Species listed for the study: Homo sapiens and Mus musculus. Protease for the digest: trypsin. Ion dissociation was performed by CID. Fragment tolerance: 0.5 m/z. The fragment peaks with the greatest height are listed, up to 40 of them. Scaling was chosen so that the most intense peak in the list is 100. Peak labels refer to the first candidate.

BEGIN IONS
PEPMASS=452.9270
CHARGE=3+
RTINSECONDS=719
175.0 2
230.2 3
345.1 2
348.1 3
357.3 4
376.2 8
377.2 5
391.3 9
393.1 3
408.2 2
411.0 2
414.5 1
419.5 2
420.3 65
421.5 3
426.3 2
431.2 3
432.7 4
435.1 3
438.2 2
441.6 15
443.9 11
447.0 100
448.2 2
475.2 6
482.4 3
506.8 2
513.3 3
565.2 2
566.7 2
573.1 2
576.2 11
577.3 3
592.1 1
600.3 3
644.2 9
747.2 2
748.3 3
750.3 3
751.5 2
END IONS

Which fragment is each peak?
376.2 y1 +K[TMT6plex] | 475.2 y2 +V | 576.2 y3 +T | 357.3 y4 2+ +H | 573.1 b3 +[TMT6plex]-DNN | 644.2 b4 +A | 391.3 b5 2+ +H | 441.6 b6 2+ +T | 431.2 a2 | 447.0 parent-H2O 3+ | 577.3 y3 M+1

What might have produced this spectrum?
1) [TMT6plex]-DNNAHTVK[TMT6plex] (prob. 0.99)

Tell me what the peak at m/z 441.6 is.
The peak at m/z 441.6 is the ion b6 2+, which here means the first 6 residues (DNNAHT), charge 2+.

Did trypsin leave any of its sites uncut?
Missed cleavages: none.